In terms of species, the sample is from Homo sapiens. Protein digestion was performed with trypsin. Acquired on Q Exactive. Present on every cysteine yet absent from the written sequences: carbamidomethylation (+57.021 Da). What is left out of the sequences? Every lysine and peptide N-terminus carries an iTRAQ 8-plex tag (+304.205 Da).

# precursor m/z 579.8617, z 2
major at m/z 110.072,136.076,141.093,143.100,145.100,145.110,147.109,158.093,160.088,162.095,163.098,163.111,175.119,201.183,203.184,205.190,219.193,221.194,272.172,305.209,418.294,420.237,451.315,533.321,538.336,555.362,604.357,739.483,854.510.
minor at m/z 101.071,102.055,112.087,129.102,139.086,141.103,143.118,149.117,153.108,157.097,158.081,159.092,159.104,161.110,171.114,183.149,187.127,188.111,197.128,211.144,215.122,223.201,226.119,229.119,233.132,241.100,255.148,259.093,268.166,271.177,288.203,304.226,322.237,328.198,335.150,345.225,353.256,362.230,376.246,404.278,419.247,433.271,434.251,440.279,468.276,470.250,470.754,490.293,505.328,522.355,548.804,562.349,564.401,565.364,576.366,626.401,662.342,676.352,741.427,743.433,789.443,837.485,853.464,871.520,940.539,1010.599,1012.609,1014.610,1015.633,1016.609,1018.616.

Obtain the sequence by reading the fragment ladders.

The 2+ precursor at m/z 579.8617 corresponds to a neutral mass of 1157.709 Da.

The y-ion series, read from the C-terminus, with a start of 19.018 (water plus a proton):
y1 175.119: +156.101 = R
y2 288.203: +113.084 = L/I
y3 345.225: +57.022 = G
y5 555.362: +210.137 = tentatively L/I + P, order unknown
y6 626.401: +71.039 = A
y7 739.483: +113.082 = L/I
Delta (MH+ - last y): 419.23 = D with the terminal +304.21

The b ladder begins at 1.007 (a proton) and is read from the N-terminus:
b1 420.237: +419.230 = D with the terminal +304.21
b2 533.321: +113.084 = L/I
b3 604.357: +71.036 = A
b? 871.520: +267.163 = a gap that this step does not resolve
MH+ less water exceeds the last b ion by 269.19, corresponding to tentatively L/I + R, order unknown

Combined: DLA<210.137>GLR. These steps give only the mass of each gap. L is written for L/I.

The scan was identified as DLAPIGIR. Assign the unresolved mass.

PI weighs 210.137, for the gap of 210.137.
Total: 1157.708 Da calculated, 1157.709 Da from the precursor.

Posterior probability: 98%
What each peak is: Imm-R-NH3 (112.087), y1-NH3+ (158.093), y1+ (175.119), PIG internal (268.166), y2-NH3+ (271.177), y2+ (288.203), y3-NH3+ (328.198), y3+ (345.225), b1+ (420.237), a2+ (505.328), b2+ (533.321), y5-NH3+ (538.336), y5+ (555.362), a3+ (576.366), b3+ (604.357), y6+ (626.401), y7+ (739.483), b6+ (871.520)